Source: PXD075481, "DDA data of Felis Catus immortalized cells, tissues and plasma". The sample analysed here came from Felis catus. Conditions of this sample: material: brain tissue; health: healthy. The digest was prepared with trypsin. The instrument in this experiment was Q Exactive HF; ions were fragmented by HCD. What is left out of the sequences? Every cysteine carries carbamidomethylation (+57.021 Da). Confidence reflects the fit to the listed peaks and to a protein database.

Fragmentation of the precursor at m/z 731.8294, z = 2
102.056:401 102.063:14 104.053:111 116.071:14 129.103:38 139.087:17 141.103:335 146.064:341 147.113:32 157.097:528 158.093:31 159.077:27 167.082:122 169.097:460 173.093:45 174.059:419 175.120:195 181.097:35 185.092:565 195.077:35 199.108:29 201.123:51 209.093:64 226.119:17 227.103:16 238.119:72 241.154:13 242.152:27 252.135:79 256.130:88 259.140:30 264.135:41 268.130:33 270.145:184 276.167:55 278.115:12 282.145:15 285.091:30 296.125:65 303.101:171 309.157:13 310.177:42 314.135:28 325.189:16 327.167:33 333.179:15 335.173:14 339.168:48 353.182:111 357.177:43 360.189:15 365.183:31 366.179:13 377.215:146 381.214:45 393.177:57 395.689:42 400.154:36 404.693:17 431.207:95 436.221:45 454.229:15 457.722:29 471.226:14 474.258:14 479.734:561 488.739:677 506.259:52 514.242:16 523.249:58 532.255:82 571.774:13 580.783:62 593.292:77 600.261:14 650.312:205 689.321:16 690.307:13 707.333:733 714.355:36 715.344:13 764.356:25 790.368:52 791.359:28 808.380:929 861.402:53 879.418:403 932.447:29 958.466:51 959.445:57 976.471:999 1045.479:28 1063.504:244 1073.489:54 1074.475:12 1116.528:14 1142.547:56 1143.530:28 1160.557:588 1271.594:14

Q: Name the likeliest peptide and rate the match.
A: [Acetyl]-MEPSPATGGSETTR
Estimated confidence: very strong

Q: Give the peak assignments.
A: 102.06 [imm. E]; 104.05 [imm. M]; 141.10 [internal PA-28]; 146.06 [a1]; 157.10 [internal PS-28]; 158.09 [y1-17]; 159.08 [internal TG]; 167.08 [internal PS-18]; 169.10 [internal PA]; 173.09 [internal AT]; 174.06 [b1]; 175.12 [y1]; 185.09 [internal PS]; 199.11 [internal EP-28]; 209.09 [internal EP-18]; 227.10 [internal EP]; 238.12 [internal SPA-18]; 252.14 [internal PAT-18]; 256.13 [internal SPA]; 259.14 [y2-17]; 264.14 [internal PSP-18]; 270.15 [internal PAT]; 276.17 [y2]; 282.15 [internal PSP]; 285.09 [b2-18]; 296.13 [internal EPS-18]; 303.10 [b2]; 314.14 [internal EPS]; 327.17 [internal PATG]; 353.18 [internal PSPA]; 357.18 [internal SPAT]; 360.19 [y3-17]; 377.22 [y3]; 395.69 [y8-18^2]; 400.15 [b3]; 404.69 [y8^2]; 431.21 [y9-18^2]; 454.23 [internal PSPAT]; 479.73 [y10-18^2]; 488.74 [y10^2]; 506.26 [y4]; 523.25 [y11-18^2]; 532.26 [y11^2]; 571.77 [y12-18^2]; 580.78 [y12^2]; 593.29 [y5]; 650.31 [y6]; 689.32 [y7-18]; 690.31 [y7-17]; 707.33 [y7]; 790.37 [y8-18]; 791.36 [y8-17]; 808.38 [y8]; 861.40 [y9-18]; 879.42 [y9]; 958.47 [y10-18]; 959.45 [y10-17]; 976.47 [y10]; 1063.50 [y11]; 1142.55 [y12-18]; 1143.53 [y12-17]; 1160.56 [y12]; 1271.59 [y13-18]

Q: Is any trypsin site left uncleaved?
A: Count: 0.